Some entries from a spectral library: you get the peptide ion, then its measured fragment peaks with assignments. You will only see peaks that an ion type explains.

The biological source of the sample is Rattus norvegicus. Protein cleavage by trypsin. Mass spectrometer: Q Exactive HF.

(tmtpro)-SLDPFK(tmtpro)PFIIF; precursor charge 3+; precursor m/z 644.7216
120.081 ... 27.3 (Imm-F) | 279.171 ... 3.7 (y2) | 305.214 ... 22.5 (whole tag) | 358.212 ... 19.0 (int. PFI) |
392.247 ... 7.8 (b1) | 471.297 ... 3.4 (int. PFII) | 505.331 ... 6.6 (b2) | 608.373 ... 3.5 (y7^2) |
620.358 ... 48.3 (b3) | 677.431 ... 19.7 (int. PFK(tmtpro)) | 717.412 ... 4.0 (b4) | 864.479 ... 6.3 (b5) |
1268.786 ... 16.4 (a6) | 1278.772 ... 2.7 (b6-18) | 1296.781 ... 100.0 (b6) | 1512.902 ... 7.4 (a8) |
1540.901 ... 14.1 (b8)
Conf.: confident

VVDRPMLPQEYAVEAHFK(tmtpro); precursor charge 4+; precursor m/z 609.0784
110.071 ... 60.0 (Imm-H) | 120.081 ... 19.0 (Imm-F) | 136.076 ... 29.4 (Imm-Y) | 171.149 ... 23.6 (a2) |
305.215 ... 25.3 (whole tag) | 355.162 ... 15.2 (int. PQE) | 451.320 ... 76.9 (y1) | 470.270 ... 10.6 (b4) |
598.389 ... 66.1 (y2) | 670.371 ... 18.9 (a6) | 698.366 ... 39.1 (b6) | 735.448 ... 57.4 (y3) |
783.455 ... 94.9 (a7) | 806.485 ... 31.3 (y4) | 811.450 ... 100.0 (b7) | 811.928 ... 8.1 (y11^2) |
917.520 ... 9.2 (y5-18) | 935.527 ... 24.3 (y5) | 1034.597 ... 21.2 (y6) | 1105.635 ... 23.4 (y7) |
1268.697 ... 24.3 (y8) | 1397.736 ... 31.1 (y9)
Conf.: confident